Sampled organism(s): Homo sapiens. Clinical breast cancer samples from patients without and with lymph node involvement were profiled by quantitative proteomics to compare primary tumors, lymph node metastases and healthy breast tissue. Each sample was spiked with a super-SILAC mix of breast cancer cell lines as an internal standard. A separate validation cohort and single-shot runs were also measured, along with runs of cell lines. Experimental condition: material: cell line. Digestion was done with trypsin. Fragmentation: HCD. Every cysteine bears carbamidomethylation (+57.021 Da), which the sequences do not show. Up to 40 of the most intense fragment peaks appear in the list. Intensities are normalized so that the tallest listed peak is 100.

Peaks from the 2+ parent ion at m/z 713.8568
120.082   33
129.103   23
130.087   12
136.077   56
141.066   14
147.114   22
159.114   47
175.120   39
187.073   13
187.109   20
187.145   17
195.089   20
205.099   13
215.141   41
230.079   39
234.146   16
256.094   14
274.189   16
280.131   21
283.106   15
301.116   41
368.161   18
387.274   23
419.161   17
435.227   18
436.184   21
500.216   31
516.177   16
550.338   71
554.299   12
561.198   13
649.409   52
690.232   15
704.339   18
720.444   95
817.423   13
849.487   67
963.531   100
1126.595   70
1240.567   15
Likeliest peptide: AN[+0.9840]NYNEAVYLVR
Assignment confidence: 98%
Molecular formula: C63H95N17O21
Calculated monoisotopic mass: 1425.6888 Da
Bonds covered: 10 of 11
From protein: Nuclear cap-binding protein subunit 1 (NCBP1, Q09161)
Taxon: Homo sapiens
Neutral mass: 1425.699 Da
What each peak is:
120.082   33 ?
129.103   23 ?
130.087   12 ?
136.077   56 immonium Y
141.066   14 ?
147.114   22 ?
159.114   47 ?
175.120   39 y1
187.073   13 b2
187.109   20 ?
187.145   17 ?
195.089   20 ?
205.099   13 ?
215.141   41 ?
230.079   39 int. N[+0.9840]N
234.146   16 ?
256.094   14 ?
274.189   16 y2
280.131   21 ?
283.106   15 b3-18
301.116   41 b3
368.161   18 ?
387.274   23 y3
419.161   17 ?
435.227   18 ?
436.184   21 ?
500.216   31 ?
516.177   16 ?
550.338   71 y4
554.299   12 ?
561.198   13 b5-17
649.409   52 y5
690.232   15 ?
704.339   18 ?
720.444   95 y6
817.423   13 ?
849.487   67 y7
963.531   100 y8
1126.595   70 y9
1240.567   15 ?